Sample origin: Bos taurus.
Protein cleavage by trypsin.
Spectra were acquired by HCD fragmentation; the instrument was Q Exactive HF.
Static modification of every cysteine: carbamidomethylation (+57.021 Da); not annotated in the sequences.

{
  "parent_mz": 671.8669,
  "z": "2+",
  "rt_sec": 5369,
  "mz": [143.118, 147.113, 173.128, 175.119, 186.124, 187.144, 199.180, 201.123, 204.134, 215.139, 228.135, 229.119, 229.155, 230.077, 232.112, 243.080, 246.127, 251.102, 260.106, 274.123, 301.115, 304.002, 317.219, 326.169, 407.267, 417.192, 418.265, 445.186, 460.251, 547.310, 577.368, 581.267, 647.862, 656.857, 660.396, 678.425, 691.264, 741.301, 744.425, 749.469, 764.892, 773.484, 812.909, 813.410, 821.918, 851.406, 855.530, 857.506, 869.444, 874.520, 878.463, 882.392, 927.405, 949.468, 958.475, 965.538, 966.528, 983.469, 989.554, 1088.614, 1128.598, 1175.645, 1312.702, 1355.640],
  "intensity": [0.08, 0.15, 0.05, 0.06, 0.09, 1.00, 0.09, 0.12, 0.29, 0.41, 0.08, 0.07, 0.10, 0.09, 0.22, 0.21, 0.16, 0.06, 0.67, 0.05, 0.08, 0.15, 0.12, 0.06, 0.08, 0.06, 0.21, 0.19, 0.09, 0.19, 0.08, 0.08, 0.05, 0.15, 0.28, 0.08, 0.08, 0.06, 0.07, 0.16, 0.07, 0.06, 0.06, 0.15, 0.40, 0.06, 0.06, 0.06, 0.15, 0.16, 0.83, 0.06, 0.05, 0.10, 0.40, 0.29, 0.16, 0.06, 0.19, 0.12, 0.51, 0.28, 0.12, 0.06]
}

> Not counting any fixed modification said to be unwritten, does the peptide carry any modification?
The answer is no.

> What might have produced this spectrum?
TLYSEATGLFIK
Reliability: almost certain

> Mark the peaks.
147.113: y1; 187.144: a2; 215.139: b2; 407.267: y3; 577.368: y5; 660.396: y6-H2O; 678.425: y6; 749.469: y7; 965.538: y9; 1128.598: y10
Another precursor seems to contribute: VCINSEHSVDTLLETLGK, charge 3, m/z 672.34; its peaks: 204.134: y2; 260.106: b2; 317.219: y3; 418.265: y4; 547.310: y5; 773.484: y7; 927.405: b8; 989.554: y9; 1355.640: b12